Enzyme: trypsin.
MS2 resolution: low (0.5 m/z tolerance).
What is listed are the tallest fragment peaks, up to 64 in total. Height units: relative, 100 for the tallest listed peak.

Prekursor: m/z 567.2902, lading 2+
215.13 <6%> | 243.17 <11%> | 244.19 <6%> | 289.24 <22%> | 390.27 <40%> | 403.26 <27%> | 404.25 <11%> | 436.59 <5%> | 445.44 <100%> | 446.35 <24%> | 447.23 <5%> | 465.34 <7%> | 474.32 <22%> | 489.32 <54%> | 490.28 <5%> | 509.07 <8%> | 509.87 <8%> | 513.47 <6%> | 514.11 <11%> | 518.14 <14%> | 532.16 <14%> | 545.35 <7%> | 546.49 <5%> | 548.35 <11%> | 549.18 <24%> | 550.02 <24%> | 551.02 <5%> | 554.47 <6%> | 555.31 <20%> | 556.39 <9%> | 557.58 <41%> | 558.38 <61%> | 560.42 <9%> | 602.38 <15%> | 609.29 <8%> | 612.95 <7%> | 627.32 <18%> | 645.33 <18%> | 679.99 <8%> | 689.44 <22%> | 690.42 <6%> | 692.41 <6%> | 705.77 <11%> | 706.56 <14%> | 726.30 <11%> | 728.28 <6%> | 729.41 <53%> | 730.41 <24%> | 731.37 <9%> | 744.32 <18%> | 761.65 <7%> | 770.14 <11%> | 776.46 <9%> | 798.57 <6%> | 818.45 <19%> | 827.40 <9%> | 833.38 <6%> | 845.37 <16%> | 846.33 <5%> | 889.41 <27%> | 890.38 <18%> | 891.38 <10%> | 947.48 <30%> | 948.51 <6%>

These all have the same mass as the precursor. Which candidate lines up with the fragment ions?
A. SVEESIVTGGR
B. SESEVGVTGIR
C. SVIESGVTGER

A (SVEESIVTGGR). Looking at matched b and y ions, we get 13 for A, 5 for B and 3 for C.

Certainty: probable
Ions assigned:
ion	m/z
y3	289.24
y4	390.27
y5	489.32
y6	602.38
y7	689.44
y8	818.45
y9	947.48
y9^2	474.32
b5	532.16
b6	645.33
b7	744.32
b8	845.37
y2-NH3	215.13
b6-H2O	627.32
b7-H2O	726.30
b8-H2O	827.40
parent-H2O^2	558.38
y5 13C	490.28
y7 13C	690.42
b8 13C	846.33
y9 13C	948.51